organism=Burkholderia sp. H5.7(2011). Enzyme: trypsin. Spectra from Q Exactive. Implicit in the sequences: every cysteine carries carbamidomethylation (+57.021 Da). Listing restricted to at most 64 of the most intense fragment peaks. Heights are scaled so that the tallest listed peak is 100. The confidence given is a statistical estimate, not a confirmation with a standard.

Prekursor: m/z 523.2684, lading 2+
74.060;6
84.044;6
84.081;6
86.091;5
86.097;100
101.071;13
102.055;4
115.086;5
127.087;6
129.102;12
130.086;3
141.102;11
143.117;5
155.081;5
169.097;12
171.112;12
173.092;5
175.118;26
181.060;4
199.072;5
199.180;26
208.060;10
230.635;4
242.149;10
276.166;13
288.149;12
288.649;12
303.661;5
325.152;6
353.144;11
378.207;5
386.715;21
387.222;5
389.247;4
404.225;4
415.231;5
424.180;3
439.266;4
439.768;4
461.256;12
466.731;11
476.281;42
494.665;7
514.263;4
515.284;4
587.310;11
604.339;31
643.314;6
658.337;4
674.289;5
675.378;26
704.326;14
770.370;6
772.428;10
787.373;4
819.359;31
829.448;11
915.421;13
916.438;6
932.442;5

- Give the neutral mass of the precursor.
  1044.522 Da; that is (m/z − 1.00728) times 2.

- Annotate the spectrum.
  175.118 = y1 +R | 276.166 = y2 +T | 389.247 = y3 +L | 476.281 = y4 +S | 604.339 = y5 +Q | 675.378 = y6 +A | 772.428 = y7 +P | 386.715 = y7^2+ | 829.448 = y8 +G | 415.231 = y8^2+ | 770.370 = b8 | 587.310 = y5-NH3 | 378.207 = y7-NH3^2+ | 199.072 = b2-H2O | 353.144 = b4-H2O | 424.180 = b5-H2O | 102.055 = a1 | 514.263 = p-H2O^2+ | 127.087 = int GP-CO | 141.102 = int PA-CO | 155.081 = int GP | 169.097 = int PA | 74.060 = immonium T | 84.044 = immonium E-H2O | 86.097 = immonium L/I | 101.071 = immonium Q

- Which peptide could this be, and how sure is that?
  ESGPAQSLTR
Confidence in the match: 99%

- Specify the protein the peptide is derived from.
  AsmA family protein (C5615_09905, A0A2S8IXC9, Burkholderia cepacia), residues 826 to 835; the same sequence is also encoded elsewhere (other genes: 18).

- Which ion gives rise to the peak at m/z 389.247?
  At m/z 389.247 the ion is y3, which denotes the last 3 residues (LTR), charge 1+.

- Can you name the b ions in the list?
  b8.

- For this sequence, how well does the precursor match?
  The m/z calculates to 523.2673, so the error is +2.2 ppm.